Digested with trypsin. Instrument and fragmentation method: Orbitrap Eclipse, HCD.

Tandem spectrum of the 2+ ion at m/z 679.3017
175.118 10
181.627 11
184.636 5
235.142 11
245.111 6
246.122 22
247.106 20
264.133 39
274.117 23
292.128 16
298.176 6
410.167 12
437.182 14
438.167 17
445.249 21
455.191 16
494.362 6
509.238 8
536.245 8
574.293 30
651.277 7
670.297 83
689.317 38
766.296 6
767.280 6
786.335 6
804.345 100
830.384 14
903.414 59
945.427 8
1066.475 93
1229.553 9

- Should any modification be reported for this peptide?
  None to report.

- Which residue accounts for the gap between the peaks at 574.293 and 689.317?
  Delta = 115.024; match: aspartate (D) (residue mass 115.027).

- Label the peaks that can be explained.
  y1 +R	175.118
y4 +GNV	445.249
y5 +E	574.293
y6 +D	689.317
y7 +D	804.345
y8 +V	903.414
y9 +Y	1066.475
b2 +QY	292.128
b3 +Y	455.191
y7-H2O	786.335
b2-H2O	274.117
b3-H2O	437.182
b3-NH3	438.167
b4-H2O	536.245
b5-H2O	651.277
b6-H2O	766.296
b6-NH3	767.280
a2	264.133
precursor-H2O++	670.297

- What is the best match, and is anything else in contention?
    QYYVDDEGNVR (very strong, 99%)

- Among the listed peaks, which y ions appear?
  y1, y4, y5, y6, y7, y8 and y9.

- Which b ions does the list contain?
  b2 and b3.

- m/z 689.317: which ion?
  m/z 689.317: y6, the last 6 residues (DEGNVR), charge 1+.